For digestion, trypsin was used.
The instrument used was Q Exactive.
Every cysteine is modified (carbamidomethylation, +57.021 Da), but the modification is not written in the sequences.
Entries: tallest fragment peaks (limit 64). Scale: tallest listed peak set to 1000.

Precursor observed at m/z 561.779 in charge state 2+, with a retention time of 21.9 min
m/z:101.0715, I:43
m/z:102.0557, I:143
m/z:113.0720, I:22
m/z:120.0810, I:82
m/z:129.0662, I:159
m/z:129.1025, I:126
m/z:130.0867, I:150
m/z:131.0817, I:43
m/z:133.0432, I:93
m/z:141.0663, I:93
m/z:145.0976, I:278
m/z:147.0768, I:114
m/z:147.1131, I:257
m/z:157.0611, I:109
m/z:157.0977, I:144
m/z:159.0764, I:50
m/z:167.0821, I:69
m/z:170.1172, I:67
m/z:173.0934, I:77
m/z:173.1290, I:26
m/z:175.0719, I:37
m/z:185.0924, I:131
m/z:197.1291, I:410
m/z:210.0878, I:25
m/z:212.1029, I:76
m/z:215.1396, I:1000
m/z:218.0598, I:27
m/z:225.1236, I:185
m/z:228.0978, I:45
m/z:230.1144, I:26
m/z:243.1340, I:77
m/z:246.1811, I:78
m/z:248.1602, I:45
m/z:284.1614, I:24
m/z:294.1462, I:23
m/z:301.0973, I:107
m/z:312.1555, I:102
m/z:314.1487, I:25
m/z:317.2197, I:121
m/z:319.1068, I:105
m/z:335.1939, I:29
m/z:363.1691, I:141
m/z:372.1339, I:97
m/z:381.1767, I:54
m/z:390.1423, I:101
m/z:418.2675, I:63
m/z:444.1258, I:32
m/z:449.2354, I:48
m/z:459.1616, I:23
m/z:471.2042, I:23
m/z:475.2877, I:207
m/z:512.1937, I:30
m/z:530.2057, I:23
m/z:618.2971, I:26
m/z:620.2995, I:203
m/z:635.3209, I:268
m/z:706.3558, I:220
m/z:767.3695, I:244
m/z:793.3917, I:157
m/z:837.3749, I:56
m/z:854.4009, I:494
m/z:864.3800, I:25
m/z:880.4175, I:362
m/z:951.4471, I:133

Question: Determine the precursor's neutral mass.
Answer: The m/z less the proton mass (1.00728), all multiplied by 2, is 1121.543 Da.

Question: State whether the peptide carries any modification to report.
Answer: No, there is none to report.

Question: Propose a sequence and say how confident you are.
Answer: ELSSACGTAVK 0.99

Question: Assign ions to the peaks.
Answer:
- a2, 215.1396
- y9, 880.4175
- y6, 635.3209
- y1, 147.1131
- y7, 706.3558
- y5, 475.2877
- b2-H2O, 225.1236
- y8, 793.3917
- y1-NH3, 130.0867
- a1, 102.0557
- y1-H2O, 129.1025
- y3, 317.2197
- internal SS-CO, 147.0768
- internal SS-H2O, 157.0611
- internal SAC-H2O, 301.0973
- internal SAC, 319.1068
- b3-H2O, 312.1555
- internal ACGT, 390.1423
- internal SA-H2O, 141.0663
- immonium C(cam), 133.0432
- y2, 246.1811
- b2, 243.1340
- internal GTA-H2O, 212.1029
- y4, 418.2675
- internal SA, 159.0764
- internal SA-CO, 131.0817
- internal SS, 175.0719
- internal CG, 218.0598
- y6-NH3, 618.2971
- internal GTA, 230.1144
Probably mixed in: TAPSFGNNSTK (2+, m/z 562.28): b2 173.0934, y2 248.1602, y3 335.1939, y4 449.2354, y6 620.2995, y7 767.3695, y8 854.4009